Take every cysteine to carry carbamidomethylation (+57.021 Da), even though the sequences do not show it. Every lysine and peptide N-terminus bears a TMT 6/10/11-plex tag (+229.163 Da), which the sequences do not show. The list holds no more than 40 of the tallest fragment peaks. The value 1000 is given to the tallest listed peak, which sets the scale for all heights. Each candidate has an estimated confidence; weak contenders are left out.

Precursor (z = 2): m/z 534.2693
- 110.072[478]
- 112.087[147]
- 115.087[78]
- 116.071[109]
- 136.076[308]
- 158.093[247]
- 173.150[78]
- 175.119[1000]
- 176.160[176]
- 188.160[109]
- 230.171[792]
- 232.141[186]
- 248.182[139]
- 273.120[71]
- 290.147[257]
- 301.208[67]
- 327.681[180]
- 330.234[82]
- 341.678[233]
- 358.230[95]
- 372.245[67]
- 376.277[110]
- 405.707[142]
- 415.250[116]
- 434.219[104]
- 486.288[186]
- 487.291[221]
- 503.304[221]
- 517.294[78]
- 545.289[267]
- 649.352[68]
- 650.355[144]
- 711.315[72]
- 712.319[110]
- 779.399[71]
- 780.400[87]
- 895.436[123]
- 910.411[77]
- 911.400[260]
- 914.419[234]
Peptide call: QGAYEDR, 99%
Modified residues: only the fixed ones; Monoisotopic mass: 1066.5246 Da; Mass error: -0.5 ppm; Matched intensity: 44%; Bonds covered: 6 of 6; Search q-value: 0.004; Source protein: V-type proton ATPase subunit B (VMA2, P16140); Organism: Saccharomyces cerevisiae; Observed mass: 1066.524 Da; Cleavage: one end was not made by the enzyme; Stretches of unproven order: none
Peak labels: 112.09 (R-NH3 immonium), 136.08 (Y immonium), 158.09 (y1-NH3), 175.12 (y1), 230.17 (cleaved tag), 273.12 (y2-NH3), 290.15 (y2), 330.23 (a1), 358.23 (b1), 415.25 (b2), 486.29 (b3), 649.35 (b4)

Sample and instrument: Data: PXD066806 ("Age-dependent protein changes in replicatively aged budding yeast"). The sample analysed here came from Saccharomyces cerevisiae. Sample details: strain: BY4743 (diploid); material: isolated nuclei. The peptides come from proteins digested with trypsin. Instrument of acquisition: Q Exactive.